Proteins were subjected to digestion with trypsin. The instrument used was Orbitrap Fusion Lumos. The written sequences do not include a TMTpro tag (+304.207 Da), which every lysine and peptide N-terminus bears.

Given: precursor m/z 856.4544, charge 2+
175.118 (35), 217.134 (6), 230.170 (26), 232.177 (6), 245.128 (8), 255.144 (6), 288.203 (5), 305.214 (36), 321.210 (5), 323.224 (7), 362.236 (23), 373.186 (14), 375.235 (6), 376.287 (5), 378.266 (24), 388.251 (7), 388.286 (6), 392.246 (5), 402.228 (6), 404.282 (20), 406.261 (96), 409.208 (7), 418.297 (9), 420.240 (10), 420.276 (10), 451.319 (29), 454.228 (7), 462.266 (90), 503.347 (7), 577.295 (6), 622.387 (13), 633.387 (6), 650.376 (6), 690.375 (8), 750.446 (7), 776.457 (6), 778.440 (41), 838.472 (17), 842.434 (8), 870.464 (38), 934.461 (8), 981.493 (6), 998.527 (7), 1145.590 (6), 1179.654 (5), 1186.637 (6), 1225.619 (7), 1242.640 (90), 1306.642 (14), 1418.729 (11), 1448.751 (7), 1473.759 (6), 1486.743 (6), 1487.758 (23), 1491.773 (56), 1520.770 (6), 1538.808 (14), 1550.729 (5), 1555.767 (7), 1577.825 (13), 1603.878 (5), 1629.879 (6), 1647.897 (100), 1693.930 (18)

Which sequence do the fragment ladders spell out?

Converting the precursor at m/z 856.4544 (2+) to neutral mass gives 1710.894 Da.

For the y series, read from the C-terminus and start from water plus a proton (19.018):
y1 175.118: +156.100 = R
y2 288.203: +113.085 = L/I
y3 375.235: +87.032 = S
y4 462.266: +87.031 = S
y5 577.295: +115.029 = D
y6 690.375: +113.080 = L/I
y8 934.461: +244.086 = a gap that could be D + E, or M(+15.99) + P
y? 1306.642: +372.181 = residues not identified by this step
From: last y ion; to: whole peptide (MH+); difference: 405.26 = T with the terminal +304.21

For the b series, read from the N-terminus and start from a proton (1.007):
b1 406.261: +405.254 = T with the terminal +304.21
b3 650.376: +244.115 = a gap that could be F + P, or L/I + M
b4 778.440: +128.064 = Q

What the steps support is T[gap 244.115]Q[gap 244.086]LDSSLR; they leave the rest open. L = Leu or Ile.

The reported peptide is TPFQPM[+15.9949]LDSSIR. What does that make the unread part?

PF accounts for the 244.115 gap (calc. 244.121).
PM[+15.9949] accounts for the 244.086 gap (calc. 244.088).
The whole peptide comes to 1710.894 Da, against 1710.894 measured.

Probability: 99%
What each peak is: 175.118 y1, 288.203 y2, 305.214 whole tag, 373.186 internal PFQ, 375.235 y3, 378.266 a1, 406.261 b1, 462.266 y4, 577.295 y5, 622.387 a3, 650.376 b3, 690.375 y6, 750.446 a4, 778.440 b4, 870.464 y8-CH4SO, 934.461 y8, 998.527 y9-CH4SO, 1145.590 y10-CH4SO, 1186.637 b8-CH4SO, 1242.640 y11-CH4SO, 1306.642 y11, 1520.770 b11-NH3